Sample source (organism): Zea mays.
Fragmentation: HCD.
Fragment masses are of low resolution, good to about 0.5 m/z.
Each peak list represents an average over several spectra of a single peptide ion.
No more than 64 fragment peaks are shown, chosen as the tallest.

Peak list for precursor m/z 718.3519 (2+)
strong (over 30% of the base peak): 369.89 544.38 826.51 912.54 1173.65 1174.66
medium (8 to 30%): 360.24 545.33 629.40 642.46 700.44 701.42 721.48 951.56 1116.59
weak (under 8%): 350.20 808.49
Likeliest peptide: YVGFGSSPPPSANR (90%)
Molecular formula: C64H94N18O20
Bonds covered: 6 of 13
Peak identities: 360.24 is y3, 544.38 is y5, 369.89 is y7++, 912.54 is y9, 1116.59 is y11, 1173.65 is y12, 721.48 is y7-NH3, 808.49 is y8-NH3, 951.56 is y10-H2O, 545.33 is y5 M+1, 1174.66 is y12 M+1